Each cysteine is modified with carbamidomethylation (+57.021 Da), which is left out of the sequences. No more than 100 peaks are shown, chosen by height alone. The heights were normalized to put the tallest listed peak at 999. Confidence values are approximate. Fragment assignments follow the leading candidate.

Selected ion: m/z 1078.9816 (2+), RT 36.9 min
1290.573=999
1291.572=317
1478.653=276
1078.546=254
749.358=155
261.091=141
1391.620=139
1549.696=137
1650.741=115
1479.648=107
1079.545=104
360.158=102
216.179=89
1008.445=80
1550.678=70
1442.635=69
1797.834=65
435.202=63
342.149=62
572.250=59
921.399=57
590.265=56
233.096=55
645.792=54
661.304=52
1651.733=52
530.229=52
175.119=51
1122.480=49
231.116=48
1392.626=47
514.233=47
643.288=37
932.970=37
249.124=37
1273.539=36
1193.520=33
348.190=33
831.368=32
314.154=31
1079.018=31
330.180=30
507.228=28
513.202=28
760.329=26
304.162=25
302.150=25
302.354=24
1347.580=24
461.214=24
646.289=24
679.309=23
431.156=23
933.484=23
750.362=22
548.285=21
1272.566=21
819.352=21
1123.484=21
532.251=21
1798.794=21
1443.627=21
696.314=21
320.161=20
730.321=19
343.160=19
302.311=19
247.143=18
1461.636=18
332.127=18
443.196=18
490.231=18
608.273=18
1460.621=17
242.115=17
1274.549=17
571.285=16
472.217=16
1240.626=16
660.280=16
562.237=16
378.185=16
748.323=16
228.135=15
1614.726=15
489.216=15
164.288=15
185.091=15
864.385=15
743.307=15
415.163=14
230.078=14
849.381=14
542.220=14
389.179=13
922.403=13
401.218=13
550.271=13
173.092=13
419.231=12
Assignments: 175.12 [y_1 +R], 304.16 [y_2 +E], 435.20 [y_3 +M], 548.29 [y_4 +I], 749.36 [y_6 +SN], 864.39 [y_7 +D], 921.40 [y_8 +G], 1008.45 [y_9 +S], 1122.48 [y_10 +N], 1193.52 [y_11 +A], 1290.57 [y_12 +P], 645.79 [y_12^2], 1391.62 [y_13 +T], 696.31 [y_13^2], 1478.65 [y_14 +S], 1549.70 [y_15 +A], 1650.74 [y_16 +T], 261.09 [b_2 +EM], 360.16 [b_3 +V], 507.23 [b_4 +F], 608.27 [b_5 +T], 679.31 [b_6 +A], 1272.57 [y_12-H2O], 1273.54 [y_12-NH3], 1460.62 [y_14-H2O], 1461.64 [y_14-NH3], 342.15 [b_3-H2O], 489.22 [b_4-H2O], 590.27 [b_5-H2O], 661.30 [b_6-H2O], 748.32 [b_7-H2O], 849.38 [b_8-H2O], 233.10 [a_2], 173.09 [int TA], 228.14 [int NI], 231.12 [int MV], 247.14 [int VF], 249.12 [int FT], 302.15 [int FTA-H2O], 320.16 [int FTA], 330.18 [int VFT-H2O], 348.19 [int VFT], 378.19 [int MVF], 419.23 [int VFTA], 542.22 [int PANSGD], 646.29 [y_12^2+i], 750.36 [y_6+i], 922.40 [y_8+i], 1123.48 [y_10+i], 1274.55 [y_12-NH3+i], 1291.57 [y_12+i], 1392.63 [y_13+i], 1479.65 [y_14+i], 1651.73 [y_16+i]
Plausible peptides:
* EMVFTASTPANSGDSNIMER: near certain, 99%
Mass error: -1.3 ppm | Cleavages seen: 17 of 19 | Precursor neutral mass: 2155.949 Da

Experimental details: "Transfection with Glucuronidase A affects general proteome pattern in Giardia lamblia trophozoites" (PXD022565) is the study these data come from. Organism of origin: Giardia duodenalis assemblage B. Experimental condition: strain: WBC6; material: trophozoites; genotype: wild type (untransfected); medium: modified TYI-S-33. For digestion, trypsin was used. How were the spectra acquired? On Q Exactive HF, using HCD.